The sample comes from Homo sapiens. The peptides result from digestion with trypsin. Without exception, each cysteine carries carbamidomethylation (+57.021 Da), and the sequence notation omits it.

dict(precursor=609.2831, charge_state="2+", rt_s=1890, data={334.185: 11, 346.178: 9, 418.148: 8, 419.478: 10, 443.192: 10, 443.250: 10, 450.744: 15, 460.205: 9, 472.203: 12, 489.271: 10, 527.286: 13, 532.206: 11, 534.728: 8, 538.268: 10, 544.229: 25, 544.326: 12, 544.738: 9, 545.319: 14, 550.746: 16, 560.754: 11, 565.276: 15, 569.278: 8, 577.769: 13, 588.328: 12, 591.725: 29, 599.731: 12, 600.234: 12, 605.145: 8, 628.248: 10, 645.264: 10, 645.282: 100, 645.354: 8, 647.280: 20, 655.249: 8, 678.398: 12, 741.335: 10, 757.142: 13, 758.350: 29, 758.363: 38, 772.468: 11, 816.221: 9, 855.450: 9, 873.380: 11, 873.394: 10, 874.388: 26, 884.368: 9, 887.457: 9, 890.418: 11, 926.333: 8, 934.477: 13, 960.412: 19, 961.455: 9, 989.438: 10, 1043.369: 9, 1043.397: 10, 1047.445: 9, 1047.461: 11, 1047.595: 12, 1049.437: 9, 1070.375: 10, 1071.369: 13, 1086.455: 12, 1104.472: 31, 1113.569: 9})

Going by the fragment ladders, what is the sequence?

Precursor m/z 609.2831 at 2+ works out to 1216.552 Da neutral mass.

y-ion series, C-terminus onward, starting at 19.018 (water plus a proton):
y 418.148: +399.130 = an unresolved gap
y 645.282: +227.134 = a gap that could be A + R, or L/I + N, or Q + V
y 758.363: +113.081 = L/I
y 873.380: +115.017 = D
y 960.412: +87.032 = S
y 1047.445: +87.033 = S
y 1104.472: +57.027 = G
From the final y ion to the whole peptide (MH+): 113.09 = L/I

What the steps support is LGSSDL[gap 227.134][gap 399.130]; they leave the rest open. Any L could be I.

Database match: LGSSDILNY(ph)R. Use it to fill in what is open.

227.134: LN, 227.127 by calculation
399.130: Y(ph)R, 399.131 by calculation
The whole peptide comes to 1216.549 Da, against 1216.552 measured.

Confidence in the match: 99%
Explained peaks: 418.148 is y2, 645.282 is y4, 758.363 is y5, 873.380 is y6, 960.412 is y7, 1047.445 is y8, 1104.472 is y9, 460.205 is b5, 628.248 is y4-NH3, 741.335 is y5-NH3, 472.203 is y7-NH3++, 1086.455 is y9-H2O, 544.229 is y9-NH3++